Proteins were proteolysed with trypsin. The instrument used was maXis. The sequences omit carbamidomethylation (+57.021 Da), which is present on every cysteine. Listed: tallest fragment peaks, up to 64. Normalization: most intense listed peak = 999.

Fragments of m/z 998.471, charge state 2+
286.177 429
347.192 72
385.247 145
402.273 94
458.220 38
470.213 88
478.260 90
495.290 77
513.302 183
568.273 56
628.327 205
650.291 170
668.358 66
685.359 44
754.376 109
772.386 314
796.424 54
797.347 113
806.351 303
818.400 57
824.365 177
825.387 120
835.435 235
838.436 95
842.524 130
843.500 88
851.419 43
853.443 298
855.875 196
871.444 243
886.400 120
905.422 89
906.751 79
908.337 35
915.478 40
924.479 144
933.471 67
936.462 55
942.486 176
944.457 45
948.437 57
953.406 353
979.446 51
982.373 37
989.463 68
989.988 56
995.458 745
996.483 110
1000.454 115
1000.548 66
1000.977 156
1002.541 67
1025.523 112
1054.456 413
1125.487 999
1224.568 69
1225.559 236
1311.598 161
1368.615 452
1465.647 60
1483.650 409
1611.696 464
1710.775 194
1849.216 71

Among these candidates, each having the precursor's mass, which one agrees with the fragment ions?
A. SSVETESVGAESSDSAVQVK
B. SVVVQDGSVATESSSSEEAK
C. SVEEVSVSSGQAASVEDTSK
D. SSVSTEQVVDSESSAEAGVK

B fits best.

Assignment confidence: very strong, 99%
Peak identities: y3 347.192, y6 650.291, y8 824.365, y9 953.406, y10 1054.456, y11 1125.487, y12 1224.568, y13 1311.598, y14 1368.615, y15 1483.650, y16 1611.696, y16++ 806.351, y17 1710.775, y17++ 855.875, y18++ 905.422, b3 286.177, b4 385.247, b5 513.302, b6 628.327, b7 685.359, b8 772.386, b9 871.444, b10 942.486, y4-H2O 458.220, y15-H2O 1465.647, y16-H2O++ 797.347, b5-H2O 495.290, b8-H2O 754.376, b9-H2O 853.443, b10-H2O 924.479, b11-H2O 1025.523, parent-H2O++ 989.463